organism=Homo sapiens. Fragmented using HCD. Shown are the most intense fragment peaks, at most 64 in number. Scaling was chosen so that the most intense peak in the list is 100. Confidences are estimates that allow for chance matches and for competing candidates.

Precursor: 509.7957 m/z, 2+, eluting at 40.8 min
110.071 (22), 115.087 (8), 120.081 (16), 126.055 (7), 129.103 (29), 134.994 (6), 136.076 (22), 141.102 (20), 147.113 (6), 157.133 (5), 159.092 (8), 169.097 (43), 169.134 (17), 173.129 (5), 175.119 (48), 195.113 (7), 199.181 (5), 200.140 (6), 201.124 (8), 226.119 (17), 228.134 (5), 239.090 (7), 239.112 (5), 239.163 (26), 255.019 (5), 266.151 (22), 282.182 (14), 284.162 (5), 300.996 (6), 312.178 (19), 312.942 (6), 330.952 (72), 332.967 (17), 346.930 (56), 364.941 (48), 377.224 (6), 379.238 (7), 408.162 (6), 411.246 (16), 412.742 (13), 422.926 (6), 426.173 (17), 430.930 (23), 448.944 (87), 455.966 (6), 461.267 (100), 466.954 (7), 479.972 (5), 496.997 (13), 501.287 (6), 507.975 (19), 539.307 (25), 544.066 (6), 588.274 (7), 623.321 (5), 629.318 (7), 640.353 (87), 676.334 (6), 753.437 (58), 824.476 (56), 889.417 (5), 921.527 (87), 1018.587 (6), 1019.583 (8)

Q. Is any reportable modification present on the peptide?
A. No modification to report.

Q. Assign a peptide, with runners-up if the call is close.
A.
- PPAITQVHR (confidence 0.99)

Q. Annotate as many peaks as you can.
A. 175.119 [y1]; 312.178 [y2]; 411.246 [y3]; 539.307 [y4]; 640.353 [y5]; 753.437 [y6]; 377.224 [y6^2]; 824.476 [y7]; 412.742 [y7^2]; 921.527 [y8]; 461.267 [y8^2]; 195.113 [b2]; 266.151 [b3]; 379.238 [b4]; 623.321 [y5-NH3]; 501.287 [prec-NH3^2]; 1018.587 [prec]; 141.102 [internal PA-CO]; 169.097 [internal PA]; 200.140 [internal QV-CO]; 228.134 [internal QV]; 282.182 [internal PAI]; 110.071 [imm. H]; 1019.583 [prec isotope]

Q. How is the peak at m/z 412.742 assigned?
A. The ion at m/z 412.742 is y7^2, corresponding to the last 7 residues (AITQVHR), charge 2+.